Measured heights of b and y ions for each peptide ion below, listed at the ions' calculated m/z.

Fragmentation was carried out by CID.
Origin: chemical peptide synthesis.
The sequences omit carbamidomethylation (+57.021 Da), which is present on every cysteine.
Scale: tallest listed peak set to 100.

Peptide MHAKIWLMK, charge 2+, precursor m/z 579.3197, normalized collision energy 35
269.1067	54	b2
278.1533	11	y2
289.1620	1	y4++
291.1650	1	b5++
340.1438	18	b3
384.2047	1	b6++
391.2374	5	y3
440.7467	4	b7++
445.2701	1	y7++
468.2387	9	b4
506.2670	8	b8++
513.7995	67	y8++
581.3228	1	b5
690.4008	18	y5
767.4021	8	b6
818.4957	27	y6
880.4862	23	b7
889.5328	100	y7
1011.5267	23	b8
1026.5917	8	y8

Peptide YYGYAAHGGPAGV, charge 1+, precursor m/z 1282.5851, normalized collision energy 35
384.1554	1	b3
400.2191	4	y5
457.2405	4	y6
547.2188	1	b4
594.2994	47	y7
618.2559	2	b5
665.3365	22	y8
689.2930	6	b6
736.3737	15	y9
826.3519	100	b7
883.3734	58	b8
899.4370	10	y10
940.3948	77	b9
956.4584	45	y11
1037.4475	5	b10
1108.4846	63	b11
1119.5217	6	y12
1165.5061	50	b12

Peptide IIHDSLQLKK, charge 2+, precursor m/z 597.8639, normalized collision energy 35
227.1754	1	b2
275.2078	2	y2
340.1923	1	b6++
364.2343	8	b3
388.2918	2	y3
404.2216	1	b7++
416.2504	1	y7++
460.7636	1	b8++
479.2613	6	b4
484.7798	100	y8++
516.3504	2	y4
524.8111	1	b9++
541.3218	12	y9++
566.2933	4	b5
629.4344	1	y5
679.3774	1	b6
716.4665	12	y6
807.4359	5	b7
831.4935	18	y7
920.5200	11	b8
968.5524	15	y8
1048.6150	7	b9
1081.6365	1	y9

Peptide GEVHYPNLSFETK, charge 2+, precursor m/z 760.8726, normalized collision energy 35
248.1605	3	y2
286.1397	1	b3
377.2031	1	y3
399.1825	1	b7++
423.1987	13	b4
468.2453	1	y8++
499.2405	1	b9++
524.2715	2	y4
549.7769	1	y9++
572.7747	1	b10++
586.2620	47	b5
611.3035	5	y5
618.3064	36	y10++
637.2960	1	b11++
667.8406	30	y11++
683.3148	1	b6
687.8199	1	b12++
724.3876	2	y6
732.3619	1	y12++
797.3577	1	b7
838.4305	1	y7
910.4418	4	b8
935.4833	100	y8
997.4738	2	b9
1098.5466	42	y9
1144.5422	3	b10
1235.6055	5	y10
1273.5848	12	b11
1334.6740	1	y11
1374.6324	2	b12

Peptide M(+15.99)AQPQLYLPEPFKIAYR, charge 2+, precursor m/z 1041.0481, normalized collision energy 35
338.1823	1	y2
347.1384	3	b3
409.2194	4	y3
444.1911	1	b4
512.2847	1	y8++
522.3035	5	y4
560.8111	1	y9++
572.2497	1	b5
617.3531	1	y10++
650.3984	3	y5
685.3338	6	b6
698.8848	2	y11++
755.4268	2	y12++
780.4000	1	b13++
797.4669	1	y6
848.3971	10	b7
872.4606	1	b15++
894.5196	21	y7
953.9922	1	b16++
961.4811	20	b8
967.5303	2	y16++
1023.5622	20	y8
1058.5339	1	b9
1120.6150	100	y9
1187.5765	4	b10
1233.6990	39	y10
1284.6293	1	b11
1396.7623	29	y11
1431.6978	1	b12
1509.8464	8	y12
1559.7926	1	b13
1637.9050	1	y13
1672.8767	3	b14
1734.9578	22	y14
1743.9138	1	b15
1863.0164	1	y15
1906.9772	2	b16
1934.0535	1	y16

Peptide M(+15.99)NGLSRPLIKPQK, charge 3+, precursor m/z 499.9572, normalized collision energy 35
147.1128	1	y1
250.6632	1	y4++
262.0856	21	b2
275.1714	1	y2
307.2052	1	y5++
319.1071	9	b3
338.1658	9	b6++
372.2242	11	y3
412.2737	11	y7++
432.1911	8	b4
443.2342	5	b8++
490.3242	29	y8++
500.3191	1	y4
519.2231	1	b5
533.8402	100	y9++
563.8237	1	b10++
590.3823	57	y10++
613.4032	10	y5
675.9144	60	y12++
676.3794	60	b12++
726.4872	2	y6
772.3770	1	b7
823.5400	14	y7
885.4611	1	b8
979.6411	1	y8
998.5452	2	b9
1066.6731	1	y9
1126.6401	1	b10

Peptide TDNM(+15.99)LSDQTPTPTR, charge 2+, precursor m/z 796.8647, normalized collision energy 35
276.1666	1	y2
331.1248	2	b3
373.2194	29	y3
400.7167	1	y7++
458.2302	1	y8++
474.2671	4	y4
478.1602	8	b4
558.2882	1	y10++
571.3198	100	y5
591.2443	11	b5
631.8059	2	y11++
672.3675	43	y6
678.2763	4	b6
688.8274	27	y12++
746.3408	2	y13++
793.3033	1	b7
800.4261	1	y7
915.4531	21	y8
921.3618	13	b8
1002.4850	52	y9
1022.4095	31	b9
1115.5691	17	y10
1119.4623	1	b10
1220.5100	16	b11
1262.6045	5	y11
1317.5627	1	b12
1376.6475	1	y12
1418.6104	6	b13

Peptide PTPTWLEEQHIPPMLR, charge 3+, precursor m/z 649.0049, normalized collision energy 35
199.1077	5	b2
288.2030	1	y2
296.1605	1	b3
307.1782	1	y5++
397.2082	1	b4
419.2435	1	y3
432.2496	1	y7++
496.2789	2	y8++
516.2963	2	y4
560.8002	3	y9++
583.2875	83	b5
610.2908	11	b10++
613.3490	31	y5
625.3215	2	y10++
666.8328	5	b11++
681.8635	5	y11++
696.3715	2	b6
715.3591	1	b12++
726.4331	3	y6
763.8856	1	b13++
774.9032	10	y12++
825.4141	6	b7
825.4271	6	y13++
829.4058	1	b14++
863.4920	1	y7
873.9534	100	y14++
885.9478	3	b15++
924.4773	8	y15++
954.4567	1	b8
991.5506	1	y8
1082.5153	1	b9
1120.5931	1	y9
1219.5742	1	b10
1249.6357	1	y10
1332.6583	1	b11
1362.7198	1	y11

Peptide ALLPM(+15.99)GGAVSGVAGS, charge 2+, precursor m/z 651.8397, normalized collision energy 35
185.1284	2	b2
234.1084	5	y3
298.2125	30	b3
333.1768	2	y4
390.1983	5	y5
395.2653	2	b4
477.2303	31	y6
542.3007	20	b5
576.2988	30	y7
599.3221	35	b6
647.3359	1	y8
656.3436	3	b7
704.3574	2	y9
727.3807	31	b8
761.3788	13	y10
826.4492	44	b9
908.4142	2	y11
913.4811	13	b10
970.5026	5	b11
1005.4670	100	y12
1069.5710	37	b12
1118.5510	1	y13
1140.6082	14	b13
1197.6296	1	b14
1231.6351	1	y14